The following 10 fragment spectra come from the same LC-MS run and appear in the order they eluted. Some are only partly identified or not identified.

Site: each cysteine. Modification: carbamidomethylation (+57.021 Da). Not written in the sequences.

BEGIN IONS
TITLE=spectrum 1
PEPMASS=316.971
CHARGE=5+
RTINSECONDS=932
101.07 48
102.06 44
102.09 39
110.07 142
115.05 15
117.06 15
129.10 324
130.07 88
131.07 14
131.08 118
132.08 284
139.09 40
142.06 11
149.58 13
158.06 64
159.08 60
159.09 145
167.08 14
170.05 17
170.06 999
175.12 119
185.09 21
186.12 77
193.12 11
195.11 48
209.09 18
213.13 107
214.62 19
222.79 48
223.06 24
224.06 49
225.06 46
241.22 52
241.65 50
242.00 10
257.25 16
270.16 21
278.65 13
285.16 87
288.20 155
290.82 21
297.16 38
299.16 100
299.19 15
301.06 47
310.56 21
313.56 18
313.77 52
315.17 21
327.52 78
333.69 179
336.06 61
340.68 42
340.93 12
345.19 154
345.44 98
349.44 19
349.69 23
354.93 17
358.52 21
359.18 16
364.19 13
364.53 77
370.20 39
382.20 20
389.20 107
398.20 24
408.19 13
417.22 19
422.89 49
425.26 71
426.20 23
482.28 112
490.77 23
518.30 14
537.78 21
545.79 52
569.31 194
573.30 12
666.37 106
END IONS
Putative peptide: WKSAQGKEPSGHLR
Probability correct: 0.99
Modifications: none
Formula: C69H109N23O20
Intensity explained: 37%
Source protein: Prosaposin receptor GPR37 (Gpr37, Q9QY42)
Identified fragments: Imm-Q at 101.07 | Imm-E at 102.06 | Imm-H at 110.07 | b2-NH3++ at 149.58 | Imm-W at 159.09 | y1 at 175.12 | y3++ at 213.13 | y6+++ at 222.79 | y4++ at 241.65 | y5++ at 285.16 | y2 at 288.20 | GKE-H2O internal at 297.16 | precursor-NH3^5 at 313.56 | GKE internal at 315.17 | y9+++ at 327.52 | y6++ at 333.69 | y10+++ at 370.20 | y7-H2O++ at 389.20 | y12+++ at 422.89 | y3 at 425.26 | y4 at 482.28 | y9++ at 490.77 | y10-H2O++ at 545.79 | y5 at 569.31 | y6 at 666.37

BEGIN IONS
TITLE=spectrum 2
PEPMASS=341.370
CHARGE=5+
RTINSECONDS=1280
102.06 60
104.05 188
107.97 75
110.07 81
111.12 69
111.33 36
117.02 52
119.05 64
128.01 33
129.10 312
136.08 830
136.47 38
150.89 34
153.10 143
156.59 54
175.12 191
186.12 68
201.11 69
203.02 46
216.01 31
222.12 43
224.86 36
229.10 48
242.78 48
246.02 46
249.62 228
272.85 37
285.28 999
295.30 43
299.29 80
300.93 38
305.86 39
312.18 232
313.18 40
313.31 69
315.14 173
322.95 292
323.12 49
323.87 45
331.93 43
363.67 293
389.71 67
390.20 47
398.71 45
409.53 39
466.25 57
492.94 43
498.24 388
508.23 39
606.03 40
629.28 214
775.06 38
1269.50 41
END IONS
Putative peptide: EKEEGKIYPMGEHR
Probability correct: 0.90
Modifications: none
Formula: C73H115N21O24S
Intensity explained: 50%
Source protein: Secretogranin-1 (Chgb, P16014)
Identified fragments: a1 at 102.06 | Imm-M at 104.05 | Imm-H at 110.07 | Imm-Y at 136.08 | y2++ at 156.59 | y1 at 175.12 | GK internal at 186.12 | PM-CO internal at 201.11 | PM internal at 229.10 | y6+++ at 242.78 | y4++ at 249.62 | y2 at 312.18 | y5++ at 315.14 | y6++ at 363.67 | b7-H2O++ at 398.71 | y4 at 498.24 | y5 at 629.28

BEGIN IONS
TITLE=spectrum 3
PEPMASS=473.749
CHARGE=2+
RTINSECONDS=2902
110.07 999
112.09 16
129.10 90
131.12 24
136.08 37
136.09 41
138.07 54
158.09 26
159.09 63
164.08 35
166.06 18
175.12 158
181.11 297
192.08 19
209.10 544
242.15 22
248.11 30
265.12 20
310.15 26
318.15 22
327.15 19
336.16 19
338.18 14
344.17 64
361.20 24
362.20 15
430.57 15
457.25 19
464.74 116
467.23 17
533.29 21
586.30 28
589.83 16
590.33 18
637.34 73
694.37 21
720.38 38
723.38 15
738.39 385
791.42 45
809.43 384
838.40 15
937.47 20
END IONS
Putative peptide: HATYLWR
Probability correct: 0.99
Modifications: none
Formula: C45H63N13O10
Intensity explained: 86%
Source protein: Semaphorin-7A (Sema7a, Q9QUR8)
Identified fragments: Imm-H at 110.07 | Imm-R-NH3 at 112.09 | Imm-Y at 136.08 | y1-NH3 at 158.09 | Imm-W at 159.09 | y1 at 175.12 | a2 at 181.11 | b2 at 209.10 | TY internal at 265.12 | b3 at 310.15 | ATY-H2O internal at 318.15 | ATY internal at 336.16 | y2-NH3 at 344.17 | y2 at 361.20 | y3-NH3 at 457.25 | precursor-H2O++ at 464.74 | b5 at 586.30 | y4 at 637.34 | y5-H2O at 720.38 | y5 at 738.39 | y6-H2O at 791.42 | y6 at 809.43

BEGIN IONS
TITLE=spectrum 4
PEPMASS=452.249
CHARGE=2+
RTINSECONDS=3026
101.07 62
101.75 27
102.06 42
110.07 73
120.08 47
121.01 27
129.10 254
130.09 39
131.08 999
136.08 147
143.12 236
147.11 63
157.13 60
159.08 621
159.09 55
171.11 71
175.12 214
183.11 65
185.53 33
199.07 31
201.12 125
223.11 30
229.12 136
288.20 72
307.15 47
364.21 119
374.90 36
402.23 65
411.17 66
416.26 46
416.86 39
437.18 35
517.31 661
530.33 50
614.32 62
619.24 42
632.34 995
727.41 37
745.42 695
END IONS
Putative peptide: SALDTQLR
Probability correct: 0.99
Modifications: none
Formula: C37H66N12O14
Intensity explained: 74%
Source protein: Solute carrier family 38 member 10 (Slc38a10, Q5I012)
Identified fragments: Imm-Q at 101.07 | a2 at 131.08 | b2 at 159.08 | y1 at 175.12 | LD-CO internal at 201.12 | LD internal at 229.12 | y2 at 288.20 | y6-H2O++ at 364.21 | y3 at 416.26 | y4 at 517.31 | y5-H2O at 614.32 | y5 at 632.34 | y6-H2O at 727.41 | y6 at 745.42

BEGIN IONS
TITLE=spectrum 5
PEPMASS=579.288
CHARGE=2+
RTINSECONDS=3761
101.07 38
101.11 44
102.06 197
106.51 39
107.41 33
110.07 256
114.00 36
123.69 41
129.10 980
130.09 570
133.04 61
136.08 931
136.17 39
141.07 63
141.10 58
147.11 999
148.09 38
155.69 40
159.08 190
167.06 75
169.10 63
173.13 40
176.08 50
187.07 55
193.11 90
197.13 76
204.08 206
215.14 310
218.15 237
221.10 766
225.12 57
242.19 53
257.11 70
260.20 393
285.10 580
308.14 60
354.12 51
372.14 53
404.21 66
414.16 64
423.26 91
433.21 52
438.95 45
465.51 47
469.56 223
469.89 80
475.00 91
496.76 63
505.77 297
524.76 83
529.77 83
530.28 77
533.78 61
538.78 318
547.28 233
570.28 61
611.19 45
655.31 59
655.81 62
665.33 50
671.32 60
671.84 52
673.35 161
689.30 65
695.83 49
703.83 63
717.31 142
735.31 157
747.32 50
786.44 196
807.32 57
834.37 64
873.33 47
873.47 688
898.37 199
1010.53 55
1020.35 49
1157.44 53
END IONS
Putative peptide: M[Oxidation]HSLSYYLK
Probability correct: 0.99
Modifications: oxidation on M1
Formula: C53H80N12O15S
Intensity explained: 67%
Source protein: SPARC-like protein 1 (Sparcl1, P70663)
Identified fragments: Imm-K at 101.11 | Imm-H at 110.07 | y1-H2O at 129.10 | y1-NH3 at 130.09 | Imm-Y at 136.08 | y1 at 147.11 | b2-CH4SO at 221.10 | y2-H2O at 242.19 | a2 at 257.11 | y2 at 260.20 | b2 at 285.10 | b3-CH4SO at 308.14 | b3-H2O at 354.12 | b3 at 372.14 | SYY internal at 414.16 | y3 at 423.26 | y8-H2O++ at 496.76 | y8++ at 505.77 | precursor-CH4SO++ at 547.28 | precursor-H2O++ at 570.28 | b6-CH4SO at 671.32 | y5 at 673.35 | b6-H2O at 717.31 | b6 at 735.31 | y6 at 786.44 | b7-CH4SO at 834.37 | y7 at 873.47 | b7 at 898.37 | y8 at 1010.53

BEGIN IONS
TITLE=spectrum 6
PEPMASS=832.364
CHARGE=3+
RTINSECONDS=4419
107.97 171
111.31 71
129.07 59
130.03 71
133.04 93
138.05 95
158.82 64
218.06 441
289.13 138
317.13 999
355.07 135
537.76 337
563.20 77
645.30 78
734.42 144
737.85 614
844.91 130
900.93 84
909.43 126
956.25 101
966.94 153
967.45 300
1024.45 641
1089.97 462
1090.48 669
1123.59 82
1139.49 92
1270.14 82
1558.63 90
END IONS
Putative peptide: CGVMDDETLPTSDSRPESQNTR
Probability correct: 0.90
Modifications: only the fixed ones
Formula: C97H159N31O42S2
Intensity explained: 70%
Source protein: A disintegrin and metalloproteinase with thrombospondin motifs 1 (Adamts1, P97857)
Identified fragments: a1 at 133.04 | b2 at 218.06 | a3 at 289.13 | b3 at 317.13 | y9++ at 537.76 | b5 at 563.20 | y13++ at 737.85 | y15++ at 844.91 | y16-NH3++ at 900.93 | y16++ at 909.43 | y17++ at 966.94 | y17++ isotope at 967.45 | y18++ at 1024.45 | y19++ at 1089.97

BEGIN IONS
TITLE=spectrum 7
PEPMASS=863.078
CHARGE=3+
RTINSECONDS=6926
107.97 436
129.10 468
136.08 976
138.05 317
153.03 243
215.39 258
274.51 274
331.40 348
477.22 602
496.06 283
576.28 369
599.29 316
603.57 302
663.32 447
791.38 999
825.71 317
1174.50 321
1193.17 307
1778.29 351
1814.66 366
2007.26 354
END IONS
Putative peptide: LPEGTTPEKYLGAEYM[Oxidation]QSVGNMR
Probability correct: 0.60
Identified fragments: Imm-Y at 136.08 | y4 at 477.22 | y5 at 576.28 | b6 at 599.29 | y6 at 663.32 | y7 at 791.38

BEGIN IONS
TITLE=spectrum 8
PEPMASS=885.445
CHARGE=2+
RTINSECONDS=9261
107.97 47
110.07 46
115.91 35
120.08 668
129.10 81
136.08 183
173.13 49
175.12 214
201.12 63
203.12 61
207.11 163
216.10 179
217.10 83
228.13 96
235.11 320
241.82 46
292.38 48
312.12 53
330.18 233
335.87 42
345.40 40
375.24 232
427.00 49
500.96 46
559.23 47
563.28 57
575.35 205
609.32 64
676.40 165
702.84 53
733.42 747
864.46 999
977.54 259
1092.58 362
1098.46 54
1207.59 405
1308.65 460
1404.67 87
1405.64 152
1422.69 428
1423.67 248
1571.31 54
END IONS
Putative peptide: FSINTDDIMGTSLTVR
Probability correct: 0.99
Modifications: none
Formula: C75H124N20O27S
Intensity explained: 84%
Source protein: Alpha-2-macroglobulin-P (A2m, Q6GQT1)
Identified fragments: Imm-F at 120.08 | SI-CO internal at 173.13 | y1 at 175.12 | SI internal at 201.12 | a2 at 207.11 | NT internal at 216.10 | b2-H2O at 217.10 | IN internal at 228.13 | b2 at 235.11 | b3-H2O at 330.18 | y3 at 375.24 | b5 at 563.28 | y5 at 575.35 | y6 at 676.40 | y13-H2O++ at 702.84 | y7 at 733.42 | y8 at 864.46 | y9 at 977.54 | y10 at 1092.58 | y11 at 1207.59 | y12 at 1308.65 | y13-H2O at 1404.67 | y13-NH3 at 1405.64 | y13 at 1422.69

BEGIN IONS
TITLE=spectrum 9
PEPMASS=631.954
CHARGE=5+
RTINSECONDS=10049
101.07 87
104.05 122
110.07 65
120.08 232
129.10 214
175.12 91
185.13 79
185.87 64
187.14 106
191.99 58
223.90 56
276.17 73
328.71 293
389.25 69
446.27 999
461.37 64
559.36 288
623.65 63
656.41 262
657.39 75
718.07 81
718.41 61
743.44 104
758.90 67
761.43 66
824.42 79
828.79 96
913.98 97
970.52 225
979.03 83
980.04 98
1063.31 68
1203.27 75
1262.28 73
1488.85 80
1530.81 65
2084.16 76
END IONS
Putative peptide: LAQIHFPRLSISGEYNLKTLMSPLGITR
Probability correct: 0.90
Modifications: none
Formula: C143H235N39O39S
Intensity explained: 65%
Identified fragments: Imm-Q at 101.07 | Imm-M at 104.05 | Imm-H at 110.07 | Imm-F at 120.08 | y1 at 175.12 | b2 at 185.13 | y2 at 276.17 | y6++ at 328.71 | y3 at 389.25 | y4 at 446.27 | y5 at 559.36 | y6 at 656.41 | y7 at 743.44 | b20+++ at 761.43 | b16++ at 913.98 | b17++ at 970.52

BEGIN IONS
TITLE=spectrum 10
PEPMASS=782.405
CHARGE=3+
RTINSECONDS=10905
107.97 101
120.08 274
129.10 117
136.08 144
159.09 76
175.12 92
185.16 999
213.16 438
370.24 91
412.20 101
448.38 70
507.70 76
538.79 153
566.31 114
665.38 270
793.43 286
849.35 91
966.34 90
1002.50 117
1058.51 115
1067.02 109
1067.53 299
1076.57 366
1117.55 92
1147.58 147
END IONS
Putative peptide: IVEGWDAEKGIAPWQVMLFR
Probability correct: 0.90
Modifications: none
Formula: C110H165N27O28S
Intensity explained: 81%
Source protein: Prothrombin (F2, P19221)
Identified fragments: Imm-F at 120.08 | Imm-W at 159.09 | y1 at 175.12 | a2 at 185.16 | b2 at 213.16 | KGIA internal at 370.24 | PWQ internal at 412.20 | y8++ at 538.79 | y4 at 566.31 | y5 at 665.38 | y6 at 793.43 | y17++ at 1002.50 | y18-NH3++ at 1058.51 | y18++ at 1067.02 | b10-H2O at 1067.53 | y8 at 1076.57

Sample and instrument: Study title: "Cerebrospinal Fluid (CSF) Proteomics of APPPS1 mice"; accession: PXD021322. Sample from Mus musculus. Experimental condition: material: cerebrospinal fluid; time: adult. Enzyme used for proteolysis: trypsin. Precursors were fragmented using HCD; instrument: Q Exactive.